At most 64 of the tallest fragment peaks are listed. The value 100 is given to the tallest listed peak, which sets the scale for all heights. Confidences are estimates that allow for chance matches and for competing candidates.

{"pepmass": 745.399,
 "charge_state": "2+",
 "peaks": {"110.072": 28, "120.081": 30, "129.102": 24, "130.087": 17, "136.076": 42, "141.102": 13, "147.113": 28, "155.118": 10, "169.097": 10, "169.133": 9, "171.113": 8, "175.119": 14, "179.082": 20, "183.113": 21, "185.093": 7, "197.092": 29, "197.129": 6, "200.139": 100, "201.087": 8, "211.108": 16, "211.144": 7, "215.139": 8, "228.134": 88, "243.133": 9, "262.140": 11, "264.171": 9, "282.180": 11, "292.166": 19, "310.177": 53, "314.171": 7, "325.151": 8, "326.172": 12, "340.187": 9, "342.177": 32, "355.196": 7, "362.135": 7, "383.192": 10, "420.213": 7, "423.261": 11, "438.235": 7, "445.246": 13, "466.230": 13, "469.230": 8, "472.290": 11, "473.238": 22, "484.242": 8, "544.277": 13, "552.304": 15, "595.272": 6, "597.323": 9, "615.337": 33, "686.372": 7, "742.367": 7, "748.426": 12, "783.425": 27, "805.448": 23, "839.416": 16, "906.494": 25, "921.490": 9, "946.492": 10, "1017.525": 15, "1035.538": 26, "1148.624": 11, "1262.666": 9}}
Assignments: {"147.113": "y1", "310.177": "y2", "423.261": "y3", "552.304": "y4", "748.426": "y6", "805.448": "y7", "906.494": "y8", "1035.538": "y9", "1148.624": "y10", "1262.666": "y11", "228.134": "b2", "342.177": "b3", "742.367": "b7", "129.102": "y1-H2O", "130.087": "y1-NH3", "292.166": "y2-H2O", "1017.525": "y9-H2O", "211.108": "b2-NH3", "325.151": "b3-NH3", "438.235": "b4-NH3", "200.139": "a2", "169.133": "int(PV-CO)", "197.129": "int(PV)", "215.139": "int(IE-CO)", "243.133": "int(IE)", "326.172": "int(PVE)", "355.196": "int(TGPV)", "383.192": "int(GPVE)", "136.076": "imm(Y)"}
Candidates:
  NLNIETGPVEIYK (prob. 99%)
Modifications: none | Elemental formula: C67H108N16O22 | Theoretical neutral mass: 1488.7824 Da | Explained intensity: 58% | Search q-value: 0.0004 | Neutral mass: 1488.783 Da | Residues whose order the peaks leave open: N1-L2, P8-V9

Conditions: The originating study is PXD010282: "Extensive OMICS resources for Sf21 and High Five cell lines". The study's record names Spodoptera frugiperda and Trichoplusia ni. Recorded for this sample: strain: Sf21; material: cells; extract: tryptic peptides, high pH reversed-phase prefractionated; method: MaxQuant Andromeda peak list, HCD FTMS. Digestion protease: trypsin. These are deconvoluted peaks, so an ion of higher charge, the precursor included, can appear at its 1+ m/z.